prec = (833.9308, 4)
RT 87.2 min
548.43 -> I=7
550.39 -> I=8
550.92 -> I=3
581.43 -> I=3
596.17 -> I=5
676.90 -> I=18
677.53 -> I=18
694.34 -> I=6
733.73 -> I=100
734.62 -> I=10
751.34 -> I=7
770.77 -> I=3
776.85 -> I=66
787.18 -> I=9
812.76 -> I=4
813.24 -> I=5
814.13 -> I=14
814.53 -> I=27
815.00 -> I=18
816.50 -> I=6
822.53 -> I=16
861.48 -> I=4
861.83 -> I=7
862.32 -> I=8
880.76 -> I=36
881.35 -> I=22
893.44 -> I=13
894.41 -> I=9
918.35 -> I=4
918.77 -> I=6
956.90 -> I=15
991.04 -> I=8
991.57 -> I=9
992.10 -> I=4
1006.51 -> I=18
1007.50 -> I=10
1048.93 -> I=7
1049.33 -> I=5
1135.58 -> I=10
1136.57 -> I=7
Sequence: (+42.01)-M(+15.99)EFDLGAALEPTSQK(+304.21)PGVGAGHGGDPK(+304.21)
Assignment confidence: secure
Elemental formula: C133[13C]14H232N34[15N]4O47S
Bonds covered: 9 of 26
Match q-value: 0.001
Taxon: Homo sapiens
Observed mass: 3331.694 Da
Labelled peaks: 548.43 is y(2), 550.39 is y(9)++, 676.90 is y(12)++, 694.34 is b(5), 733.73 is y(17)+++, 751.34 is b(6), 776.85 is y(18)+++, 814.53 is y(19)+++, 822.53 is b(7), 880.76 is y(22)+++, 893.44 is b(8), 894.41 is b(8) M+1, 956.90 is y(24)+++ or y(14)++, 991.04 is b(15)++, 1006.51 is b(9), 1007.50 is b(9) M+1, 1135.58 is b(10), 1136.57 is b(10) M+1

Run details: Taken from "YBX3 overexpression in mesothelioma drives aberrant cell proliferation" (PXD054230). The sample was prepared from Homo sapiens. Experimental condition: material: cultured cells; extract: OOPS interface (RNA-bound proteins); mixed conditions: mesothelioma patient-derived cell lines 7T, 8T, 13T and healthy primary control cells. Digested with trypsin. The instrument was Orbitrap Fusion Lumos, and the fragmentation method was CID. MS2 resolution: low (0.5 m/z tolerance).